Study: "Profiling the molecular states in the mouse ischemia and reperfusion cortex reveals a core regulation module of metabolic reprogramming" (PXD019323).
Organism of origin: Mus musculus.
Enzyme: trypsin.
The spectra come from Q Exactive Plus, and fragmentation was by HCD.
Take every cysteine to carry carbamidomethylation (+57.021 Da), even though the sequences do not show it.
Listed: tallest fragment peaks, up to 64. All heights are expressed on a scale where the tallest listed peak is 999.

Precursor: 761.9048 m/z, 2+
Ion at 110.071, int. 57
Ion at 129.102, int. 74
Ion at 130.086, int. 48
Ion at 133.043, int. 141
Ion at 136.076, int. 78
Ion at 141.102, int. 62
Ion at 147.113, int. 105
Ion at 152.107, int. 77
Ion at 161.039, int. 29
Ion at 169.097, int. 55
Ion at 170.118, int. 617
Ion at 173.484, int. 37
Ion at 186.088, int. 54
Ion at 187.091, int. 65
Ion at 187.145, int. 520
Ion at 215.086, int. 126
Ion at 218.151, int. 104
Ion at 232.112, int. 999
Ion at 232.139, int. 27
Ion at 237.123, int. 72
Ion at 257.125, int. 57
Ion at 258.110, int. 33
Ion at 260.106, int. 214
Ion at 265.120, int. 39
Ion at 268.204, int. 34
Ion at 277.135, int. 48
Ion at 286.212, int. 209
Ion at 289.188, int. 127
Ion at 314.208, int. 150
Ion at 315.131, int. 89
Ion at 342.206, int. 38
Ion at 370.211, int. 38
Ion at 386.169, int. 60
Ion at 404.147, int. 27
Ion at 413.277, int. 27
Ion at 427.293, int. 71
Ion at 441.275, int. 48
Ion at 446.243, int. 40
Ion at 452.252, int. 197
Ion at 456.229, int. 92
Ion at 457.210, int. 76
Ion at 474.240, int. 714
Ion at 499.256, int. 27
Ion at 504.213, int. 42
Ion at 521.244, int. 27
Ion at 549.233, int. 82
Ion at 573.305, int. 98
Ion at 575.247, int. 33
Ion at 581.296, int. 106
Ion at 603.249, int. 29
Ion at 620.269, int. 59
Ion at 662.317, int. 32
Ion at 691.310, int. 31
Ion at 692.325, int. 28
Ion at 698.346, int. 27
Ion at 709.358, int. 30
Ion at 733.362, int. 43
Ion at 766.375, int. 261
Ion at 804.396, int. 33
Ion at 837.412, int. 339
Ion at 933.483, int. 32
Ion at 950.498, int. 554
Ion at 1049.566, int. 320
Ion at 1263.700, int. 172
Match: CVK(hib)VLAGQEYAAK
Confidence in the match: 90%
Modifications: hydroxyisobutyrylation on K3; Theoretical neutral mass: 1521.7861 Da; Precursor error: +5.9 ppm; Matched intensity: 70%; Cleavages seen: 11 of 12; Protein's organism: Mus musculus; Residues the ladder does not order: C1-V2
Labelled peaks: 129.102 (y1-18); 130.086 (y1-17); 133.043 (a1); 136.076 (Y immonium); 147.113 (y1); 186.088 (GQ internal); 218.151 (y2); 232.112 (a2); 257.125 (AGQ internal); 258.110 (QE internal); 260.106 (b2); 286.212 (VK(hib)-28 internal); 289.188 (y3); 314.208 (VK(hib) internal); 315.131 (GQE internal); 370.211 (b6-18(2+)); 386.169 (AGQE internal); 413.277 (VK(hib)V internal); 427.293 (K(hib)VL internal); 446.243 (a3); 452.252 (y4); 456.229 (b3-18); 457.210 (b3-17); 474.240 (b3); 573.305 (b4); 581.296 (y5); 692.325 (y6-17); 709.358 (y6); 766.375 (y7); 837.412 (y8); 950.498 (y9); 1049.566 (y10); 1263.700 (y11)